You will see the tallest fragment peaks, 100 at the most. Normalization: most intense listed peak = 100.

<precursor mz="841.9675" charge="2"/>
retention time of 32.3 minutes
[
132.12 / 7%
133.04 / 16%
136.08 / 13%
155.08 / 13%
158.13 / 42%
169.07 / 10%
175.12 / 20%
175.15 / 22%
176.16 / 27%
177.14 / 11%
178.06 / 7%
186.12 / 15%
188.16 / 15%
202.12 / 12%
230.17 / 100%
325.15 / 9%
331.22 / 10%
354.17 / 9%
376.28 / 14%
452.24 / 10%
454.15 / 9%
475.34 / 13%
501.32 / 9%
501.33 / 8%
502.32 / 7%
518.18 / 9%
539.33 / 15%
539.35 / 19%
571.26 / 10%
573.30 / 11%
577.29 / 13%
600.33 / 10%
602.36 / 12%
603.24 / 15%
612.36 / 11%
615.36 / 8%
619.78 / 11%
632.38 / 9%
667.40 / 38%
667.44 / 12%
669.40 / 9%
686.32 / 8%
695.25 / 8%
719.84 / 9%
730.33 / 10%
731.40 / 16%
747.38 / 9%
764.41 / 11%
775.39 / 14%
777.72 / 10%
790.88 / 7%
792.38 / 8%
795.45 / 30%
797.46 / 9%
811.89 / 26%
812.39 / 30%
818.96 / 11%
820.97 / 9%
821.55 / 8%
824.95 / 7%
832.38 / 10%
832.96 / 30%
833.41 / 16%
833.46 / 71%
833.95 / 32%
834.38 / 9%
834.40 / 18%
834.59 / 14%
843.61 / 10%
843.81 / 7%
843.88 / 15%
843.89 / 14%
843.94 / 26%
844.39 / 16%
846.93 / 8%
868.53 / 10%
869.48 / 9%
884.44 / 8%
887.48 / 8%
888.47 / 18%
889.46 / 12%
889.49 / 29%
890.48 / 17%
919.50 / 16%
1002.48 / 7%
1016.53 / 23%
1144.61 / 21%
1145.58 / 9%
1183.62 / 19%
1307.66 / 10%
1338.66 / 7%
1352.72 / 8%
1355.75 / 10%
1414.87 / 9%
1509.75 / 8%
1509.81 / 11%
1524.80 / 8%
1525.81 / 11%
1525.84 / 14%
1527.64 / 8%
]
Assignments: y_1 +K[TMT6plex] (376.28), y_2 +Y (539.33), y_3 +Q (667.40), y_4 +Q (795.45), y_9 (1352.72), b_1 +[TMT6plex]-T (331.22), b_3 +GL (501.32), b_4 +N (615.36), b_5 +C[Carbamidomethyl] (775.39), b_6 +L (888.47), b_7 +Q (1016.53), b_9 +QY (1307.66), precursor-H2O++ (832.96), precursor-NH3++ (833.46), Y immonium (136.08), tag ion (230.17)
Matches:
1) [TMT6plex]-TGLNC[Carbamidomethyl]LQQYK[TMT6plex], 99%
PTMs: a TMT 6/10/11-plex tag on the N-terminus, carbamidomethylation on C5 and a TMT 6/10/11-plex tag on K10
Calculated mass: 1681.9227 Da
Precursor error: -1.4 ppm
Share of listed intensity explained: 28%
Bonds covered: 8 of 9
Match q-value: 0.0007
From protein: Golgi apparatus protein 1 (HaLaN_16706, A0A699ZJG9)
Stretches of unproven order: G2-L3

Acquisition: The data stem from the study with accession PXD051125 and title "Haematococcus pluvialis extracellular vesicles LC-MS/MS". EVs isolated from culture medium; proteins extracted with an exosome protein kit, reduced with DTT, alkylated with iodoacetamide, trypsin digested, C18 desalted, TMT labelled, HPLC fractionated, LC-MS/MS, MaxQuant. The sample: organism: Haematococcus pluvialis; material: extracellular vesicles from culture medium; treatment: high light (350 µmol/m2/s) and sodium acetate (45 mM) stress; extract: exosome protein extraction kit, tryptic peptides; method: TMT labelling, HPLC fractionation, LC-MS/MS. Protease used: trypsin.